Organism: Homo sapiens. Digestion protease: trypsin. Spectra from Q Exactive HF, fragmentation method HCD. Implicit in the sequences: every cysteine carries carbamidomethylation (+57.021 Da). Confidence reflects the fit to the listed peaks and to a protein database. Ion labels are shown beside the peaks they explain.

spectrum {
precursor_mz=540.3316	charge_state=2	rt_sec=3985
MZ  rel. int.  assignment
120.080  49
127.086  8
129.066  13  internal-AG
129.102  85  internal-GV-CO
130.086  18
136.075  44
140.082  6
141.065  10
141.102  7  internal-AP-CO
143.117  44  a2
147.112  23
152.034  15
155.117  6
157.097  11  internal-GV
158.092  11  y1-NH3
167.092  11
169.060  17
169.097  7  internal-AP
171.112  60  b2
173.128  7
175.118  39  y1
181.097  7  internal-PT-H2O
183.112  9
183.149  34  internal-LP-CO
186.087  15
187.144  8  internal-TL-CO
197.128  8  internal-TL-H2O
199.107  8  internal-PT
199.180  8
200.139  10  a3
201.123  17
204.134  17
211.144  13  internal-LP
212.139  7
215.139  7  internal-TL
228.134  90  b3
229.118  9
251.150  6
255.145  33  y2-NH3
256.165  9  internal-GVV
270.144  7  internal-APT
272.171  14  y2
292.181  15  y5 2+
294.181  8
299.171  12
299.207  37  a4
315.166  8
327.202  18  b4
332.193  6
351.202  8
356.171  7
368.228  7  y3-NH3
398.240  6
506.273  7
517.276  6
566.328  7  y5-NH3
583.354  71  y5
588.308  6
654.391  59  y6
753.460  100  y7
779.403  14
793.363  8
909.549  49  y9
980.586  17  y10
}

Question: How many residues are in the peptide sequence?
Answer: The peptide is 11 residues long.

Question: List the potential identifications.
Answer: VAGVVAPTLPR (confidence 99%)

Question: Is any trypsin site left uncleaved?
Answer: No missed cleavages.